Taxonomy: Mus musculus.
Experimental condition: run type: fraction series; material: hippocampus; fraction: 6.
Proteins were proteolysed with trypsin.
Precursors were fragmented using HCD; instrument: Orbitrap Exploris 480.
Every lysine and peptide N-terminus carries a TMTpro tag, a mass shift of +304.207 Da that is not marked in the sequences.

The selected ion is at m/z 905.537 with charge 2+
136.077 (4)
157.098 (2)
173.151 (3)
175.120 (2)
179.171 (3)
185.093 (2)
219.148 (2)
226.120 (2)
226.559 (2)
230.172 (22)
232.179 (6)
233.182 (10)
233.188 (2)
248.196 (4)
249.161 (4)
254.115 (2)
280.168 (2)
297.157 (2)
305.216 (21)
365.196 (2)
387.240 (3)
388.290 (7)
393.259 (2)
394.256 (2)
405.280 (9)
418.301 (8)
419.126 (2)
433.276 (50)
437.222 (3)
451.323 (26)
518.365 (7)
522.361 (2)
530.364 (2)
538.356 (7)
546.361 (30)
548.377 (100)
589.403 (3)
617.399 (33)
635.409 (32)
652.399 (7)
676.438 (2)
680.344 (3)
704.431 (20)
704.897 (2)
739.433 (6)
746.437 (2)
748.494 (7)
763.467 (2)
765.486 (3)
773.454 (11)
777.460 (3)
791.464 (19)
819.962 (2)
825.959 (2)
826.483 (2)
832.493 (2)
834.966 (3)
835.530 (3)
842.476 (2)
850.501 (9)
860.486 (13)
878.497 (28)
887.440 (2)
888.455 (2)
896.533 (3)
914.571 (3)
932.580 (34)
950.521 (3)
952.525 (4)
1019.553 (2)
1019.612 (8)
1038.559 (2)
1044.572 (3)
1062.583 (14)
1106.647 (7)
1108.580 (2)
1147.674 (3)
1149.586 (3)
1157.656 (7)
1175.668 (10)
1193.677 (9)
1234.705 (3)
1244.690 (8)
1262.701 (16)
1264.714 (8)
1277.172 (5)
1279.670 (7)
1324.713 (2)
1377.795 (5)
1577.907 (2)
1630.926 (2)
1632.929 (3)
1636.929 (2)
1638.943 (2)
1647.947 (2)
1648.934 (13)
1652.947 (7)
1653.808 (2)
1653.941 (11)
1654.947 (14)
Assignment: QIASSSPSLSPK
ID confidence: near certain, 99%
Modified residues: only the fixed ones
Theoretical neutral mass: 1809.0493 Da
Explained intensity: 70%
Backbone bonds with an ion: 11 of 11
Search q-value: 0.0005
Source protein: Protein TANC1 (Tanc1, Q0VGY8)
Protein positions: 436-447
Neutral mass: 1809.059 Da
Annotation: 451.323 = y1; 548.377 = y2; 635.409 = y3; 748.494 = y4; 835.530 = y5; 932.580 = y6; 1019.612 = y7; 1106.647 = y8; 1193.677 = y9; 1264.714 = y10; 1377.795 = y11; 433.276 = b1; 546.361 = b2; 617.399 = b3; 704.431 = b4; 791.464 = b5; 878.497 = b6; 1062.583 = b8; 1175.668 = b9; 1262.701 = b10; 530.364 = y2-H2O; 914.571 = y6-H2O; 773.454 = b5-H2O; 860.486 = b6-H2O; 1044.572 = b8-H2O; 1157.656 = b9-H2O; 1244.690 = b10-H2O; 405.280 = a1; 518.365 = a2; 589.403 = a3; 676.438 = a4; 763.467 = a5; 850.501 = a6; 1147.674 = a9; 1234.705 = a10; 896.533 = precursor-H2O^2+; 157.098 = SP-CO internal; 185.093 = SP internal; 305.216 = tag ion